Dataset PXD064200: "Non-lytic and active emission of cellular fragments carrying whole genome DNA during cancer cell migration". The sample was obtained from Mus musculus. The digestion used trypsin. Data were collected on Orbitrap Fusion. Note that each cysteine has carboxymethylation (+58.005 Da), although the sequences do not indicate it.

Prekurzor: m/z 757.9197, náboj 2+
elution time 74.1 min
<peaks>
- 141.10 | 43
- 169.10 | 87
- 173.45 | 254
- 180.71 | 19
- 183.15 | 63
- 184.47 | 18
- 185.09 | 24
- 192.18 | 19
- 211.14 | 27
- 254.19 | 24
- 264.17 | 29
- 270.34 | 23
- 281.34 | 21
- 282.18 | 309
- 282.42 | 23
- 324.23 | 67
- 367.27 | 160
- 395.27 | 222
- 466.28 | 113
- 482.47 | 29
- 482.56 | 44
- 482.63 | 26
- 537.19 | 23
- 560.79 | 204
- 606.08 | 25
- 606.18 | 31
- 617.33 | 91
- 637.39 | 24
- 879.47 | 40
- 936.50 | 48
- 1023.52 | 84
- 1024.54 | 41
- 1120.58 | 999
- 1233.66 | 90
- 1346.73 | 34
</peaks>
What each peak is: 141.10 (a2); 169.10 (b2); 183.15 (int. PI-28); 185.09 (int. PS); 211.14 (int. PI); 254.19 (a3); 264.17 (b3-18); 282.18 (b3); 324.23 (int. PIL); 367.27 (a4); 395.27 (b4); 466.28 (y4); 560.79 (y11(2+)); 617.33 (y12(2+)); 879.47 (y8); 936.50 (y9); 1023.52 (y10); 1120.58 (y11); 1233.66 (y12); 1346.73 (y13)
Top hit: APILPSGPSTQPPPR
ID confidence: confident, 99%
Monoisotopic mass: 1513.8253 Da | Mass error: -0.3 ppm | Matched intensity: 82% | Precursor neutral mass: 1513.825 Da | Order not shown by the fragments: A1-P2, P8-Q11, P12-R15